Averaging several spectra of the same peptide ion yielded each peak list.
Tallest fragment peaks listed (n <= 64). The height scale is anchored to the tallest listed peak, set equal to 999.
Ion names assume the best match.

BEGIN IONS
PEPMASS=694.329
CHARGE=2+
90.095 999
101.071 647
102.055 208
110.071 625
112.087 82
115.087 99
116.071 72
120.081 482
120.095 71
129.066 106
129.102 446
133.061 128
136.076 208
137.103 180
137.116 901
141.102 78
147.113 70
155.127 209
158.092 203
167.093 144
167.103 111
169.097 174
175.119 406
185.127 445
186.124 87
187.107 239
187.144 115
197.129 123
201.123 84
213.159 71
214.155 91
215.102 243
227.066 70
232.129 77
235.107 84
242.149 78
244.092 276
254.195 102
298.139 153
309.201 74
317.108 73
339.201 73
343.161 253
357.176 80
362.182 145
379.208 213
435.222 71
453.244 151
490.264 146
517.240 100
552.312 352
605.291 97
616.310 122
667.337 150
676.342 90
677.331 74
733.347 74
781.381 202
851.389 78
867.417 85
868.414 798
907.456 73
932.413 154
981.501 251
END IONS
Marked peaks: 101.071 is immonium Q, 185.127 is y1, 187.107 is a2, 215.102 is b2, 339.201 is y3-64, 343.161 is b3, 453.244 is y4-64, 517.240 is y4, 552.312 is y5-64, 616.310 is y5, 667.337 is y6-64, 781.381 is y7-64, 868.414 is y8-64, 932.413 is y8, 981.501 is y9-64
Top hit: VDQLSNDVNAM(+15.99)R(+10.01), 0.90
Chemical formula: C48[13C]6H92N14[15N]4O22S
Explained intensity: 32%
Order not fixed by the main ion series: V1-D2, S5-D7, N9-M11

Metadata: Organism(s): Escherichia coli. Dissociation method: HCD.